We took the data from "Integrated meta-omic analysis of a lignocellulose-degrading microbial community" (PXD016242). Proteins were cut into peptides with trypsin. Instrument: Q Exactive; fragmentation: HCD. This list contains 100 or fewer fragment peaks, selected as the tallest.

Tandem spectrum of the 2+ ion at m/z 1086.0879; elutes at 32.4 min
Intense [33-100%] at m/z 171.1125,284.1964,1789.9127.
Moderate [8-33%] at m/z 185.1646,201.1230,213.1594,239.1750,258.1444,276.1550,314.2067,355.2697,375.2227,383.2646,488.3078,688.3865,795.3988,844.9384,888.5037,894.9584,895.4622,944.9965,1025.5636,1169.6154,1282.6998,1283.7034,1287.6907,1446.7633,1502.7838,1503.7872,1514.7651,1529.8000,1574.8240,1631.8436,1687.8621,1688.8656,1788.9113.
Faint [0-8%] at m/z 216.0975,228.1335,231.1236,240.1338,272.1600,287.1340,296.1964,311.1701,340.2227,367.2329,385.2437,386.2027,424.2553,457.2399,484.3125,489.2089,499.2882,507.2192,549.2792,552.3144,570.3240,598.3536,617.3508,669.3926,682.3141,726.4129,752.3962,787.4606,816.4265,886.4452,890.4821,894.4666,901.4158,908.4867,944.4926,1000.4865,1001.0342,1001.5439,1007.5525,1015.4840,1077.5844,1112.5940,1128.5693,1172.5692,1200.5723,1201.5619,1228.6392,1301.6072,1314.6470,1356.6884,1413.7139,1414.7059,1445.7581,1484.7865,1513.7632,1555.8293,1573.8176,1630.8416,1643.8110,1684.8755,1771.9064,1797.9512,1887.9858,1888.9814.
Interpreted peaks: 276.16 [y2+], 375.22 [y3+], 488.31 [y4+], 617.35 [y5+], 688.39 [y6+], 787.46 [y7+], 888.50 [y8+], 1025.56 [y9+], 1112.59 [y10+], 1169.62 [y11+], 1282.70 [y12+], 1445.76 [y13+], 1502.78 [y14+], 1573.82 [y15+], 1630.84 [y16+], 1687.86 [y17+], 1788.91 [y18+], 894.96 [y18++], 1887.99 [y19+], 944.49 [y19++], 1001.03 [y20++], 171.11 [b2+], 284.20 [b3+], 383.26 [b4+], 484.31 [b5+], 598.35 [b7+], 669.39 [b8+], 726.41 [b9+], 258.14 [y2-H2O+], 1007.55 [y9-H2O+], 886.45 [y18-NH3++], 355.27 [a4+], 1077.58 [prec-NH3++], 185.16 [int(VL-CO)], 201.12 [int(VT)], 213.16 [int(VL)], 216.10 [int(TGG)], 272.16 [int(TVA)], 287.13 [int(TGGA)], 296.20 [int(LVT-H2O)], 314.21 [int(LVT)], 895.46 [y18++ isotope], 945.00 [y19++ isotope], 1001.54 [y20++ isotope], 1283.70 [y12+ isotope], 1446.76 [y13+ isotope], 1503.79 [y14+ isotope], 1574.82 [y15+ isotope], 1631.84 [y16+ isotope], 1688.87 [y17+ isotope], 1789.91 [y18+ isotope], 1888.98 [y19+ isotope]
Peptide matches:
1. AVLVTGGAGYIGSHTVAELVEK (99%)
Mods: none
Calculated monoisotopic mass: 2170.1634 Da
Error: -1.0 ppm
Matched intensity: 73%
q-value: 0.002
Taxon: Acetivibrio thermocellus
Termini: one end was not made by the enzyme